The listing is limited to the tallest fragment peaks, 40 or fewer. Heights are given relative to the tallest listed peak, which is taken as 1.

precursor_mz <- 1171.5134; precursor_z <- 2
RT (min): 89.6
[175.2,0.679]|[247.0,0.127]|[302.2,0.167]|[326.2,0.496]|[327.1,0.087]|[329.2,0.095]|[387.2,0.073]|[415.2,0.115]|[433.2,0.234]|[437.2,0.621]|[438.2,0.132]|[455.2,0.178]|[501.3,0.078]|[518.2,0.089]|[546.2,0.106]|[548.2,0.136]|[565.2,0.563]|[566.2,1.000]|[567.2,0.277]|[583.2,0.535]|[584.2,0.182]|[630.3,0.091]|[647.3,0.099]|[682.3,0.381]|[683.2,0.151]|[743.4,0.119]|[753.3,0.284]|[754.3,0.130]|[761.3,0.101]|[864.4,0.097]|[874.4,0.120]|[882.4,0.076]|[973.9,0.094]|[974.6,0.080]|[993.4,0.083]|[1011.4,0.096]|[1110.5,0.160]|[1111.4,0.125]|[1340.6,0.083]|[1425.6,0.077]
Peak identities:
mz,ion
175.2,y1 +R
326.2,y2 +C(triox)
455.2,y3 +E
583.2,y4 +Q
682.3,y5 +V
753.3,y6 +A
882.4,y7 +E
1011.4,y8 +E
1110.5,y9 +V
1340.6,y11 +TE
247.0,b2 +MD
433.2,b4 +AD
546.2,b5 +L
761.3,b7 +SQ
874.4,b8 +L
437.2,y3-H2O
565.2,y4-H2O
566.2,y4-NH3
864.4,y7-H2O
993.4,y8-H2O
415.2,b4-H2O
743.4,b7-H2O
518.2,a5
974.6,a9
567.2,y4-NH3 iso1
584.2,y4 iso1
683.2,y5 iso1
754.3,y6 iso1
1111.4,y9 iso1
Matches:
* MDADLSQLQTEVEEAVQEC(triox)R: 0.90
Modifications: trioxidation on C19
Chemical formula: C92H152N26O41S2
Calculated monoisotopic mass: 2341.0050 Da
Precursor error: +3.1 ppm
Bond coverage: 15 of 19
Precursor neutral mass: 2341.012 Da
Order taken from the database: M1-D2, A3-D4, S6-Q7, T10-E11

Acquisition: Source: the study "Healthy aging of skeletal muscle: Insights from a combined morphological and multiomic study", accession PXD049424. Taxon: Homo sapiens. The proteins had been digested by trypsin. Fragmentation: HCD; instrument: Orbitrap Fusion Lumos. Low-resolution MS/MS; allow 0.5 m/z on fragment masses.